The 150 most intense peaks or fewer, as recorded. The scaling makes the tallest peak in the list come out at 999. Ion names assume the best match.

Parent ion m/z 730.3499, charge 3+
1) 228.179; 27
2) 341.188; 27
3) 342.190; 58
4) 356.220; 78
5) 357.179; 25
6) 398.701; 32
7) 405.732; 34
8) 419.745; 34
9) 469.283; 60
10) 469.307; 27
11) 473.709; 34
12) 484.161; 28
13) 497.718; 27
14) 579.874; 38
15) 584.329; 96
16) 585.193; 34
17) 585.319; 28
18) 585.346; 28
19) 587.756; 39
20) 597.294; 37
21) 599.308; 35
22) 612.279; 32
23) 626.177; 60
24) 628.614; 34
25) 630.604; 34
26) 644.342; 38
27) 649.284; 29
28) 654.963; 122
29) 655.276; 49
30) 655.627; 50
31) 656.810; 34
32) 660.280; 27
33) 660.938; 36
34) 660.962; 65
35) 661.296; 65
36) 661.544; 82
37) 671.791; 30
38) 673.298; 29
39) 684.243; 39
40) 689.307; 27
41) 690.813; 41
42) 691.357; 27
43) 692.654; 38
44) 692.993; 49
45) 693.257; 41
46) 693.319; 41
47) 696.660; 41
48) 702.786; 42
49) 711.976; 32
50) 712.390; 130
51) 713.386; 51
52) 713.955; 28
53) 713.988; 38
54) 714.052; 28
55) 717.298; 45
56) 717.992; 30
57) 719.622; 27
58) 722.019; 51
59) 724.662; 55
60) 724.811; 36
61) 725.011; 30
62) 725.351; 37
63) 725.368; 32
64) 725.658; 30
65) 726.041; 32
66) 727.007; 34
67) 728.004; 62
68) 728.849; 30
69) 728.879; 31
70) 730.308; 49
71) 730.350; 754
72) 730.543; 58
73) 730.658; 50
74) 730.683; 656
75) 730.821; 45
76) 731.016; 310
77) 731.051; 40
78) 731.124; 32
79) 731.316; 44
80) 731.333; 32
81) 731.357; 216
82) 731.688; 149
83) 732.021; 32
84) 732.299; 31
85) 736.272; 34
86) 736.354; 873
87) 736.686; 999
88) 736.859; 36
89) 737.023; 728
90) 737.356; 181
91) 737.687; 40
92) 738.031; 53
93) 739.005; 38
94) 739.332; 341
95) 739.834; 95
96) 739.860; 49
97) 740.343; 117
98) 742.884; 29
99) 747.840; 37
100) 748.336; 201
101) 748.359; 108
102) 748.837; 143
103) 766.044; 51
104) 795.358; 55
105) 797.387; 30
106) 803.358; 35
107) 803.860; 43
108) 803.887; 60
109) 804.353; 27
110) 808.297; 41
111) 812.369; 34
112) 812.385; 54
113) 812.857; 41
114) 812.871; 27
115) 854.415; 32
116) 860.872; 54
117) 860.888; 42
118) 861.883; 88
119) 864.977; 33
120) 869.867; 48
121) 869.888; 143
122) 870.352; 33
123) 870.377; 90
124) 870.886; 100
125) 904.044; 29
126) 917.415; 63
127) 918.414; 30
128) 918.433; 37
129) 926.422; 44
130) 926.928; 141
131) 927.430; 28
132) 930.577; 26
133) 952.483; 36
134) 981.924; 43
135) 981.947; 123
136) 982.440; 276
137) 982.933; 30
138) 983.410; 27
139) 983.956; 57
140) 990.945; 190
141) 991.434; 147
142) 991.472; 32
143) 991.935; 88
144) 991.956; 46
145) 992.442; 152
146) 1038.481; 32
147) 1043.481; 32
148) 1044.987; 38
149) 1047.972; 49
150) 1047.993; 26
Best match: no confident match
Neutral mass: 2188.028 Da

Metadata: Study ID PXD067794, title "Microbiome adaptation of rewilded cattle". The sample comes from Bos taurus. Enzyme used for proteolysis: trypsin. Instrument = timsTOF Pro.